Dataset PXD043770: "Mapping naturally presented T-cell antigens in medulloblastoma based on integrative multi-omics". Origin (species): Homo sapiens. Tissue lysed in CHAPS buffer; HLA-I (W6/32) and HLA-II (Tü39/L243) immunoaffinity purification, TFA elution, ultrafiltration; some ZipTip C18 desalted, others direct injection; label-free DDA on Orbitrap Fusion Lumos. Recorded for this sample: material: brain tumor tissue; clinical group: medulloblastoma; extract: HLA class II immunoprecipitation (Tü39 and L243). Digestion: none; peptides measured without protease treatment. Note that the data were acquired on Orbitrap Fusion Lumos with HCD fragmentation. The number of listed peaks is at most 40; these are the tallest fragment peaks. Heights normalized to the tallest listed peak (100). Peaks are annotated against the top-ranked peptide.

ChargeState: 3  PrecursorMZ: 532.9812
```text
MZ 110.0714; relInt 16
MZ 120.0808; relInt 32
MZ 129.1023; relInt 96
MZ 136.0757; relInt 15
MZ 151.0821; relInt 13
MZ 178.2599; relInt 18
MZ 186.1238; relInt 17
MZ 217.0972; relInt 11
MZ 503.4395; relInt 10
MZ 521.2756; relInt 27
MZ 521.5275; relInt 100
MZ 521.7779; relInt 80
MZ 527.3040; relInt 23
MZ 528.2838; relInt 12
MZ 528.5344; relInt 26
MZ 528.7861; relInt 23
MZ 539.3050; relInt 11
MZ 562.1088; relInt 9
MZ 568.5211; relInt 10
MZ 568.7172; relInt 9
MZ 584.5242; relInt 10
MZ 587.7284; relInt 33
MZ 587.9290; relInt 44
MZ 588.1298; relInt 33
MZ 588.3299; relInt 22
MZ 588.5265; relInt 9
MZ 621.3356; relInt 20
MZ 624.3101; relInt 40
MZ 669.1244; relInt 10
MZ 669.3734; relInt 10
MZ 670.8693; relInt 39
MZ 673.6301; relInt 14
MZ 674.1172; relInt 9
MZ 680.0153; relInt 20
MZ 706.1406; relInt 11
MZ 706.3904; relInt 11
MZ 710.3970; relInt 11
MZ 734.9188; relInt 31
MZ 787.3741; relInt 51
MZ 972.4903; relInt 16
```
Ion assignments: 624.3101 (y6), 787.3741 (y7), 972.4903 (y9), 621.3356 (y12^2+), 670.8693 (y13^2+), 734.9188 (y14^2+), 129.1023 (b2^2+), 527.3040 (precursor-NH3^3+), 136.0757 (imm Y)
Peptide: KKVGIVGKYGTRYGA
Estimated probability: 0.90
Modified residues: none | Formula: C73H121N21O19 | Precursor error: +4.4 ppm | Bond coverage: 6 of 14 | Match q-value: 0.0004 | Protein match: Large ribosomal subunit protein eL43 (RPL37A, P61513) | Position in protein: 6-20 | Organism: Homo sapiens | Stretches of unproven order: G4-V6, G7-K8, G10-A15